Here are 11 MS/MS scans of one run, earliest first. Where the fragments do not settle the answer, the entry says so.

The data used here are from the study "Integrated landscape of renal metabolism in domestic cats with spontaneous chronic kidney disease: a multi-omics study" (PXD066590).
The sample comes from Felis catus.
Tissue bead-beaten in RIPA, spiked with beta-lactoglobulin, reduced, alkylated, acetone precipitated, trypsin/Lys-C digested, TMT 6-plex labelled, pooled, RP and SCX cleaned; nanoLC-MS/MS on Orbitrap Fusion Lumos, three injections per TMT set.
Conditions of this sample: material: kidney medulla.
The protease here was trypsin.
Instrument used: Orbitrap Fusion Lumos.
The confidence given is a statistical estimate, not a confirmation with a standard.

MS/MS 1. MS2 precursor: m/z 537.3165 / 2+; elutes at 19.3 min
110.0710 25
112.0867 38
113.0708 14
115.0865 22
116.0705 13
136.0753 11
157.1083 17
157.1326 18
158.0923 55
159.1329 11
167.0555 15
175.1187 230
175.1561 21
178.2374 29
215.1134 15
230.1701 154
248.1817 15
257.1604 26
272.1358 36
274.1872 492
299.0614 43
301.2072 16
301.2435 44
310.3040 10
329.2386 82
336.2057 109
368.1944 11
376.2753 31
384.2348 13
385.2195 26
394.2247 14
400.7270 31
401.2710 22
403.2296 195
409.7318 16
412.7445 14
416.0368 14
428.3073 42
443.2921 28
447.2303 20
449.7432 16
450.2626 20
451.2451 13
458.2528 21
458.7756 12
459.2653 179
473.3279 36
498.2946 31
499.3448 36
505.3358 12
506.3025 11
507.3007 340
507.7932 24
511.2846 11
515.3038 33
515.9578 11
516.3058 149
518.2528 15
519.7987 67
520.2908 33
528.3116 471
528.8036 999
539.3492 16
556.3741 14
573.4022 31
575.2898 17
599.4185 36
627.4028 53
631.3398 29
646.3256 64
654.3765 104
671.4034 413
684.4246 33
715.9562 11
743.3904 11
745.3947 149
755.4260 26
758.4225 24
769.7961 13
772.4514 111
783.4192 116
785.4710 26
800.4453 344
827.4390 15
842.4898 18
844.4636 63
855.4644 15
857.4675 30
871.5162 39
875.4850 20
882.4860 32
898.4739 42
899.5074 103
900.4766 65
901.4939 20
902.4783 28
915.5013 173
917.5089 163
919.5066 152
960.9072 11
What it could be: {"(tmt)-VVAQGTGGR": 0.95}
Marked peaks: 112.09: imm(R-NH3), 157.11: y1-H2O, 158.09: y1-NH3, 175.12: y1, 215.11: y2-NH3, 230.17: intact tag, 272.14: y3-NH3, 301.24: a1, 329.24: b1, 428.31: b2, 447.23: y5, 499.34: b3, 528.31: p-H2O(2+), 528.80: p-NH3(2+), 575.29: y6, 627.40: b4, 646.33: y7, 684.42: b5, 745.39: y8, 785.47: b6, 842.49: b7, 871.52: a8, 882.49: b8-NH3, 899.51: b8
Likely interfering peptide: (tmt)-GRLDEVR, 2+, precursor 537.32. Ions: 274.19: y2, 403.23: y3, 443.29: b2, 518.25: y4, 556.37: b3, 631.34: y5, 671.40: b4, 800.45: b5

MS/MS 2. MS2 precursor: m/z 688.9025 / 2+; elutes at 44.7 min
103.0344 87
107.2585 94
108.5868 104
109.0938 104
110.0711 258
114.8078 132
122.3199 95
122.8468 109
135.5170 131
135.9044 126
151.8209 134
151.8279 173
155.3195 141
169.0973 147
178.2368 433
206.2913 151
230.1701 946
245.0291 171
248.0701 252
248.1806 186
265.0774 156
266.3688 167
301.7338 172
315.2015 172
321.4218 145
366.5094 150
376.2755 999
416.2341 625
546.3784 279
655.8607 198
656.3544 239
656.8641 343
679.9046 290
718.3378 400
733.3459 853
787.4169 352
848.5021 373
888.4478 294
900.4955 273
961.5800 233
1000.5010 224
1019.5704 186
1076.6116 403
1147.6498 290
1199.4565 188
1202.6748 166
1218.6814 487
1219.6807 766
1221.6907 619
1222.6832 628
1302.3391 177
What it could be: not identified

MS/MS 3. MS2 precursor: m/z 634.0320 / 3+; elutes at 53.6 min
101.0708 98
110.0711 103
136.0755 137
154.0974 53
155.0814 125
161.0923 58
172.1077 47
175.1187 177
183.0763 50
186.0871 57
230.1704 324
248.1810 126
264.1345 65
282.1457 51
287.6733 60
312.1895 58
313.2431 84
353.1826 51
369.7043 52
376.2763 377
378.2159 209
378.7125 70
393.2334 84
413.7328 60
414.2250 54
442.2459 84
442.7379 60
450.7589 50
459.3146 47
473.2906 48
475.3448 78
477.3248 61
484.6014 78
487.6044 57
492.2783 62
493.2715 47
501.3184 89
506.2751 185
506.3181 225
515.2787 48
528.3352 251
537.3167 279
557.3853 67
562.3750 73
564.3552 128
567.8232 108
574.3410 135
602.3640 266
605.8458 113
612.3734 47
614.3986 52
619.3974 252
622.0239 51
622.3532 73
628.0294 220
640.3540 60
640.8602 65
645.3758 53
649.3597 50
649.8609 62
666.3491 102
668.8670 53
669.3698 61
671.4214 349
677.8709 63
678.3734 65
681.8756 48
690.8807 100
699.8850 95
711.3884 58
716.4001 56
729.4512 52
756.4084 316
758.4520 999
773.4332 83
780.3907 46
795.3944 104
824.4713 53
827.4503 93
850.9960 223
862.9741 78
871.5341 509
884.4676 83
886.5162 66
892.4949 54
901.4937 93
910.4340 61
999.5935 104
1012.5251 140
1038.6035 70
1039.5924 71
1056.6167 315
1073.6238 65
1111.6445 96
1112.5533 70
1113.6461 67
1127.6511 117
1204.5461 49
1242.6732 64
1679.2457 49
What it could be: unidentified

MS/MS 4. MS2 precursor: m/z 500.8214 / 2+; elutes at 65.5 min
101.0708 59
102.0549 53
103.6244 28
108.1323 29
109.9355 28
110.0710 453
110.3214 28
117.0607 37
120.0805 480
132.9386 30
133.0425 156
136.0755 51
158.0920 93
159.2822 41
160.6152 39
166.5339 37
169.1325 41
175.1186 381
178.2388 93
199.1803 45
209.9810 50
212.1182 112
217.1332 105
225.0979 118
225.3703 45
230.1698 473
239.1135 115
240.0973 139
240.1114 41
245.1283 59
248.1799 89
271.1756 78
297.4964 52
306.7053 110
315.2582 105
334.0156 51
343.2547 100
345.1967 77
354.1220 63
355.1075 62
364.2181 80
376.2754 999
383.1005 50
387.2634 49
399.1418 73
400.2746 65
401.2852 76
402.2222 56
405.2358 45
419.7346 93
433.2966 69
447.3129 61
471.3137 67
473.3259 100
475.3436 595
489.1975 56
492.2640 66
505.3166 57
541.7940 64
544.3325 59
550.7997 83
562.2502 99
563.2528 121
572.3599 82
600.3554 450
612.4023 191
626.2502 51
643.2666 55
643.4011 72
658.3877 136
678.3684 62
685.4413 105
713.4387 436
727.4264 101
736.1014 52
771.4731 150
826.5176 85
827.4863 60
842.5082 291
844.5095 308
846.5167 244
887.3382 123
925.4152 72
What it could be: {"(tmt)-LGAELIR": 0.55, "another sequence or form": 0.45}
Marked peaks: 102.05: imm(E), 158.09: y1-NH3, 175.12: y1, 230.17: intact tag, 271.18: y2-NH3, 315.26: a1, 343.25: b1, 400.27: b2, 401.29: y3, 471.31: b3, 572.36: a4, 600.36: b4, 658.39: y6, 685.44: a5, 713.44: b5, 826.52: b6

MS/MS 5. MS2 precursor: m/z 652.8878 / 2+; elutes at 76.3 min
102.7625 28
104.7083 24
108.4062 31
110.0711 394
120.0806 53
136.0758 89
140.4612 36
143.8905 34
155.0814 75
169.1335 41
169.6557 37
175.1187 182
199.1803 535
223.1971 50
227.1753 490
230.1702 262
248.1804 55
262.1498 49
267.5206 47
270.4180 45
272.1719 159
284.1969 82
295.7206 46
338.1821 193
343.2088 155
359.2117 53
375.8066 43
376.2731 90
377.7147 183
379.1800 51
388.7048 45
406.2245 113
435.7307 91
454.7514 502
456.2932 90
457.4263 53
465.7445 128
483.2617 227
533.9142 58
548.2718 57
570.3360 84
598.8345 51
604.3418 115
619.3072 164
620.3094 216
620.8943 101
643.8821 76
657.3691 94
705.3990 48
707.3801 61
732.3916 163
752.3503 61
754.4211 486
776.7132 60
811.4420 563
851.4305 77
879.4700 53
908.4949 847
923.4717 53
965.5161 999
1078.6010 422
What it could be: unknown

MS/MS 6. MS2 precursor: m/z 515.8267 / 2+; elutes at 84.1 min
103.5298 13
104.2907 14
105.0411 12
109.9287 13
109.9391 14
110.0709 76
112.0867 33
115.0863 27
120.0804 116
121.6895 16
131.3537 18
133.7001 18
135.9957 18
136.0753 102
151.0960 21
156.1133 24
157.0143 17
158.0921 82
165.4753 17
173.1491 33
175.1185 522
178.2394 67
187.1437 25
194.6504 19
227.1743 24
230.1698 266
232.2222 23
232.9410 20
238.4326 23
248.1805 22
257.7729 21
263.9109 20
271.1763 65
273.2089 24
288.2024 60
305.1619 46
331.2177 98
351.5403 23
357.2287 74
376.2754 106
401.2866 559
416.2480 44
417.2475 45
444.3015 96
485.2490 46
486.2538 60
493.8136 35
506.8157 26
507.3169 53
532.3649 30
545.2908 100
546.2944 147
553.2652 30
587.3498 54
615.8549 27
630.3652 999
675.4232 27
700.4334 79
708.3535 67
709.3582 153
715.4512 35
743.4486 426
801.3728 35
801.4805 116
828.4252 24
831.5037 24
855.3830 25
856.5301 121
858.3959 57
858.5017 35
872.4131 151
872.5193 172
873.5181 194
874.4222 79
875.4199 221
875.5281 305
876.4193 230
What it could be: {"(tmt)-TIADIIR": 0.35, "another sequence or form": 0.65}
Marked peaks: 112.09: imm(R-NH3), 158.09: y1-NH3, 175.12: y1, 227.17: internal-II, 230.17: intact tag, 271.18: y2-NH3, 288.20: y2, 331.22: b1, 401.29: y3, 444.30: b2, 506.82: p-H2O(2+), 507.32: p-NH3(2+), 587.35: y5, 630.37: b4, 700.43: y6, 715.45: a5, 743.45: b5, 856.53: b6

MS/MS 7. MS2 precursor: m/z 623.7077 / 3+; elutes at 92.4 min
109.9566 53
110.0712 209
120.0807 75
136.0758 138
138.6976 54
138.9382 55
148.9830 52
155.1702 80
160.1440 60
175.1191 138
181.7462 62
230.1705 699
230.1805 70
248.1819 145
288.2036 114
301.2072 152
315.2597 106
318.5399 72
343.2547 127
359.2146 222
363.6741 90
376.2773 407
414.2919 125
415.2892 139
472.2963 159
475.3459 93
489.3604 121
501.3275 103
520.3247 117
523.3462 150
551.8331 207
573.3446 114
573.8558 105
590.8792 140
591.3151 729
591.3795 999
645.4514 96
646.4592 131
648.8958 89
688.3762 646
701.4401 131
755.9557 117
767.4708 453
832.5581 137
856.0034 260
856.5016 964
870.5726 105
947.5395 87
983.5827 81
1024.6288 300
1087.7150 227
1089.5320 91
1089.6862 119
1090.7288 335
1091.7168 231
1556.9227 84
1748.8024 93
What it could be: none found

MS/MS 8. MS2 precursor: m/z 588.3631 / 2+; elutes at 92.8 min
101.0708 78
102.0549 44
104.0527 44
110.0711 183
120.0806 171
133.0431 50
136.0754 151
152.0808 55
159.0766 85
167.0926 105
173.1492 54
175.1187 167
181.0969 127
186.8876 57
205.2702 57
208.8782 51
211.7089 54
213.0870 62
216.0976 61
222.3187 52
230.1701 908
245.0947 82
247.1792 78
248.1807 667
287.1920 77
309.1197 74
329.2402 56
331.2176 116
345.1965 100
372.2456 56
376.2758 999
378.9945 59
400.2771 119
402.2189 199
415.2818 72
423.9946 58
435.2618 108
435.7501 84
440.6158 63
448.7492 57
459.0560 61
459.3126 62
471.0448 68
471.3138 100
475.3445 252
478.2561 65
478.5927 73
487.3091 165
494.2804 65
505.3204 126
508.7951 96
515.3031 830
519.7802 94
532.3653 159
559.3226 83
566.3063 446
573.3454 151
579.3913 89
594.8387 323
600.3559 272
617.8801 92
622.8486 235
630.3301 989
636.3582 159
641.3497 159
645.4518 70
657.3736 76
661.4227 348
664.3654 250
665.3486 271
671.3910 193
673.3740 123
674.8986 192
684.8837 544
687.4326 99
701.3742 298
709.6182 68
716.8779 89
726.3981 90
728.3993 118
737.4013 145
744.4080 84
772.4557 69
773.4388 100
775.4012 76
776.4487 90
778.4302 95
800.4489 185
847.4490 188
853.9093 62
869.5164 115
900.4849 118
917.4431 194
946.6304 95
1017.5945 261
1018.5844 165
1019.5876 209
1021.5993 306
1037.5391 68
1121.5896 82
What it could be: none found

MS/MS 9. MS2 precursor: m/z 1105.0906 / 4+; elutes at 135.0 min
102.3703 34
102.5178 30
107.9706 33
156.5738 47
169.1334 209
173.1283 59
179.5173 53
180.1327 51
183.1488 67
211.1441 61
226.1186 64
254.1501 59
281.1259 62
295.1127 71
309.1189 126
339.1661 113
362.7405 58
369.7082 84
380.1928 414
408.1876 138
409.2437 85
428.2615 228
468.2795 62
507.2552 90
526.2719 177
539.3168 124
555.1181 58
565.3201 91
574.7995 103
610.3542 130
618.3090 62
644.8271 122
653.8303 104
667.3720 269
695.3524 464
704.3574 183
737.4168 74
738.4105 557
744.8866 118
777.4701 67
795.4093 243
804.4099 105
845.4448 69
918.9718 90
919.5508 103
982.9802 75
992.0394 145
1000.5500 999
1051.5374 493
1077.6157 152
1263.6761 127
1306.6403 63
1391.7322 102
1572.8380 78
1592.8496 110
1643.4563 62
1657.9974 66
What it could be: no confident match

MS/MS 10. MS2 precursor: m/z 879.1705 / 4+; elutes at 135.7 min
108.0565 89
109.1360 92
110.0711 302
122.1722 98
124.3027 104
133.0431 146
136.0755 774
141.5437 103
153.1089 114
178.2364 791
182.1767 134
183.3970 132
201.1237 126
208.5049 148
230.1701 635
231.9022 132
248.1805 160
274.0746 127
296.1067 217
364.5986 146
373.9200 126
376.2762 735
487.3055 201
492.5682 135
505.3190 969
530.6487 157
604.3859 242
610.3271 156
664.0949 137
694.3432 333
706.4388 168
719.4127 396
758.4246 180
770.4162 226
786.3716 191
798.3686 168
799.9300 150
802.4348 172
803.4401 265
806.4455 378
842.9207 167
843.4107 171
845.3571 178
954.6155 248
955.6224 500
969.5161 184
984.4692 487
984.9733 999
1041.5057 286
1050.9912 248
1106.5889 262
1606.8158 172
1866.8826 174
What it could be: no peptide assigned

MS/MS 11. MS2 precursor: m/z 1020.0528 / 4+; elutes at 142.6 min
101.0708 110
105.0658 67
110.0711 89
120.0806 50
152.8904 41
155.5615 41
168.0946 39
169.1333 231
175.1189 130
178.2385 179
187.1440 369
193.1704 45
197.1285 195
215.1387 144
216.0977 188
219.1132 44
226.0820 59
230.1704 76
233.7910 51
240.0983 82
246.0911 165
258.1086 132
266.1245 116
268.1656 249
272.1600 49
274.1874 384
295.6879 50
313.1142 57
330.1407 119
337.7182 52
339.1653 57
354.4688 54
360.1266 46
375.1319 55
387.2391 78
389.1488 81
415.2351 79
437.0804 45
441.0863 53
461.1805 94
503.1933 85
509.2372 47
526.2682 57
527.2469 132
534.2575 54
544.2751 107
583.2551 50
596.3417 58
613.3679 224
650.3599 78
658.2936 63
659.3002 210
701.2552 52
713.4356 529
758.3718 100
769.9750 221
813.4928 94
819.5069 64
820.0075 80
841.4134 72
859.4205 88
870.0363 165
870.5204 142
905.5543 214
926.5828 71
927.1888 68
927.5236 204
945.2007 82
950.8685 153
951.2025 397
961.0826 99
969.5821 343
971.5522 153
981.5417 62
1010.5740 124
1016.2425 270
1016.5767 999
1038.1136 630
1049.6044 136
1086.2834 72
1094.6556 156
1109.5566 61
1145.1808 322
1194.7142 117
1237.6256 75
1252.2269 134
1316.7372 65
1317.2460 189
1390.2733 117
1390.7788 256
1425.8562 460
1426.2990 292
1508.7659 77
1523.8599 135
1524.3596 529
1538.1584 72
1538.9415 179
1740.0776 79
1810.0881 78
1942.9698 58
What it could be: no reliable match